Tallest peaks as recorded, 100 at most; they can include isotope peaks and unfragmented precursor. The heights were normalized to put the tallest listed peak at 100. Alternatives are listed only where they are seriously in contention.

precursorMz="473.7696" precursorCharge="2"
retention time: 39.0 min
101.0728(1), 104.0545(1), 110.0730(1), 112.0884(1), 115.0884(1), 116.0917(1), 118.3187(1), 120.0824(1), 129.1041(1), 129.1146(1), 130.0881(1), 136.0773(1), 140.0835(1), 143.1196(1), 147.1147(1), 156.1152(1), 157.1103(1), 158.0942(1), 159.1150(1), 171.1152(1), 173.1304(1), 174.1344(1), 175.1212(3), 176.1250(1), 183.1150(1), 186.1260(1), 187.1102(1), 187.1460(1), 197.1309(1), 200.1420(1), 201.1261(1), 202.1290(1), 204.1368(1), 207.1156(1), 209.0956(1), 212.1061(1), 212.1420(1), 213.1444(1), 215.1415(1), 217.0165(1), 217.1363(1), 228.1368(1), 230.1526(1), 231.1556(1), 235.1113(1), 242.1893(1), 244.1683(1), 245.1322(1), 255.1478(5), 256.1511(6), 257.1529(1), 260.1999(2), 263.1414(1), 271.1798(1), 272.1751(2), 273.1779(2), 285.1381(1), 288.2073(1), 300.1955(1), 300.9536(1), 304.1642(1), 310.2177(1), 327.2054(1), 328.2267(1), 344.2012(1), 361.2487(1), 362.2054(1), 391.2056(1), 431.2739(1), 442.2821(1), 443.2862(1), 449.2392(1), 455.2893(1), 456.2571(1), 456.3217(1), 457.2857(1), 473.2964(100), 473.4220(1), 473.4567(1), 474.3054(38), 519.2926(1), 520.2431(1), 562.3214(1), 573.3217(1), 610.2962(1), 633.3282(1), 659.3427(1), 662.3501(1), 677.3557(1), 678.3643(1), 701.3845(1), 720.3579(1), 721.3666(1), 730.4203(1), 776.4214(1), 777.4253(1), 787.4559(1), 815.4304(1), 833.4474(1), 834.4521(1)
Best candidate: LGVS[Formyl]LSGTGK 0.90
Mods: formylation on S4
Calculated monoisotopic mass: 945.5131 Da
Precursor error: +12.2 ppm
Bond coverage: 8 of 9
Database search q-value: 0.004
From protein: Small ribosomal subunit protein uS4 (rpsD, A0AB35G0T1)
Taxon: Leuconostoc gelidum
Observed mass: 945.525 Da
Order not shown by the fragments: G7-T8
Ion assignments: 147.1147 is y1 | 204.1368 is y2 | 362.2054 is y4 | 449.2392 is y5 | 562.3214 is y6 | 677.3557 is y7 | 776.4214 is y8 | 833.4474 is y9 | 171.1152 is b2 | 129.1041 is y1-H2O | 130.0881 is y1-NH3 | 186.1260 is y2-H2O | 187.1102 is y2-NH3 | 344.2012 is y4-H2O | 659.3427 is y7-H2O | 815.4304 is y9-H2O | 143.1196 is a2 | 242.1893 is a3 | 678.3643 is y7 isotope | 777.4253 is y8 isotope | 834.4521 is y9 isotope

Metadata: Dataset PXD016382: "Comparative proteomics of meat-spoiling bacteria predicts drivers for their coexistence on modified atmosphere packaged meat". Experimental condition: material: bacterial cells; medium: meat simulation medium; time: exponential growth phase. Proteins were subjected to digestion with trypsin. Mass spectrometer: Q Exactive HF-X. Fragmentation method: HCD.